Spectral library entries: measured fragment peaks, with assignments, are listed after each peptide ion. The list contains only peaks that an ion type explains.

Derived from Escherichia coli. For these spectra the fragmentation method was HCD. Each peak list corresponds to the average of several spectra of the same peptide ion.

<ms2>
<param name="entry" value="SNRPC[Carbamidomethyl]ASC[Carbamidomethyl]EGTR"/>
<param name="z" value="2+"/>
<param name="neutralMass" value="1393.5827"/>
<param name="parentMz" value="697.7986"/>
<MZ>1037.414 688.795 689.287 358.182 333.188 175.119 1062.409 519.212 588.747 1034.414 341.155 202.083 709.290 1220.474 158.092 780.336 112.087 1176.478 316.161 686.306 597.263 259.139</MZ>
<h>100 67 66 56 50 41 36 21 14 13 12 12 12 10 10 10 9 8 8 7 7 7</h>
<ann>"y9" "parent-H2O 2+" "parent-NH3 2+" "b3" "y3" "y1" "b9" "y9 2+" "y10-NH3 2+" "a9" "b3-NH3" "b2" "y6" "b11" "y1-NH3" "y7" "imm R-NH3" "y10-NH3" "y3-NH3" "b6" "y10 2+" "y2-NH3"</ann>
</ms2>
Reliability: very high

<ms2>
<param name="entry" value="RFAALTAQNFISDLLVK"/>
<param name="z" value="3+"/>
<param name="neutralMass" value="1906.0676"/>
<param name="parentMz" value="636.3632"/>
<MZ>787.485 674.399 120.079 660.373 859.474 559.324 973.518 642.367 731.414 1048.612 446.248 934.557 472.347 321.687 560.336 147.112 243.106</MZ>
<h>100 75 70 49 45 42 40 40 37 34 31 30 25 23 23 20 19</h>
<ann>"y7" "y6" "imm F" "b6" "b8" "b5" "b9" "b6-H2O" "b7" "y9" "b4" "y8" "y4" "b6-H2O 2+" "b5 M+1" "y1" "int(QN)"</ann>
</ms2>
Reliability: very high

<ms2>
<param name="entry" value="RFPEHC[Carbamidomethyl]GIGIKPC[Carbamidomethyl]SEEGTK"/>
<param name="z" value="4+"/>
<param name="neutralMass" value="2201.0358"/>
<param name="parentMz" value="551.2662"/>
<MZ>530.273 907.383 527.749 667.332 442.695 334.170 502.280 454.195 414.185 650.300 810.331 305.182 768.365 688.348 1035.478 304.177 228.135 434.224 388.165 639.337 889.373 1054.491 518.244 499.238 603.208 603.296 331.144 273.135 584.289 1139.579 1205.584 474.165 248.161 1167.577</MZ>
<h>100 80 41 40 39 35 34 27 22 21 21 19 17 17 16 15 15 13 12 12 12 12 12 12 11 11 10 10 9 9 8 8 7 7</h>
<ann>"b4" "y8" "b9 2+" "b5" "b7 2+" "b5 2+" "a4" "y8 2+" "b6 2+" "y6" "y7" "y3" "y14 2+" "y13 2+" "y9" "b2" "int(GIG)" "y4" "int(C[Carbamidomethyl]GIG)" "b11-H2O 2+" "y8-H2O" "b9" "y9 2+" "b8 2+" "int(PC[Carbamidomethyl]SEE)" "y11 2+" "int(C[Carbamidomethyl]GI)" "y5-H2O 2+" "b10 2+" "a10" "y11" "int(PC[Carbamidomethyl]SE)" "y2" "b10"</ann>
</ms2>
Reliability: very high

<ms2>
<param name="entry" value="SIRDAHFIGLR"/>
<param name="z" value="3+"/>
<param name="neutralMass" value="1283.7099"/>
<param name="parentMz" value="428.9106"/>
<MZ>120.081 110.072 458.308 605.377 345.224 175.119 340.677 680.347 472.251 543.289 385.219 173.128 209.103 233.165 158.092 515.293 328.198 371.722 414.212 652.353 181.108 318.178 441.282 112.087 357.224 201.123 407.241 534.291 271.175 356.171 588.354 331.672 288.203 261.159 157.108 827.415 270.192 285.134 742.436 542.804 257.139</MZ>
<h>100 82 81 79 70 53 48 46 46 33 28 24 21 17 16 13 11 10 10 9 8 7 7 7 7 6 6 5 5 5 4 4 4 3 3 3 3 2 2 2 2</h>
<ann>"imm F" "imm H" "y4" "y5" "y3" "y1" "b6 2+" "b6" "b4" "b5" "int(IRD)" "a2" "int(AH)" "int(FI-CO)" "y1-NH3" "a5" "y3-NH3" "y6 2+" "b7 2+" "a6" "int(AH-CO)" "int(FIG)" "y4-NH3" "imm R-NH3" "b3" "b2" "y7 2+" "y9-NH3 2+" "y2-NH3" "int(AHF)" "y5-NH3" "b6-H2O 2+" "y2" "int(FI)" "y1-H2O" "b7" "y2-H2O" "int(HF)" "y6" "y9 2+" "int(HF-CO)"</ann>
</ms2>
Reliability: very high

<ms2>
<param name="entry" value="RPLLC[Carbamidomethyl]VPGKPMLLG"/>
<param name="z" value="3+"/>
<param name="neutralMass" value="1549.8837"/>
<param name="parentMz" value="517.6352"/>
<MZ>739.428 175.119 711.432 812.469 480.330 133.043 189.123 641.366 530.299 171.113 1021.603 367.245 893.498 320.683 406.739 254.161 715.420</MZ>
<h>100 100 85 81 72 57 52 39 28 24 21 20 17 9 7 7 6</h>
<ann>"b6" "b3-H2O 2+" "a6" "y8" "b4" "imm C(cam)" "y2" "y6-NH3" "y5" "y2-H2O" "b9" "b3" "b8" "b5 2+" "y8 2+" "b2" "y7"</ann>
</ms2>
Reliability: very high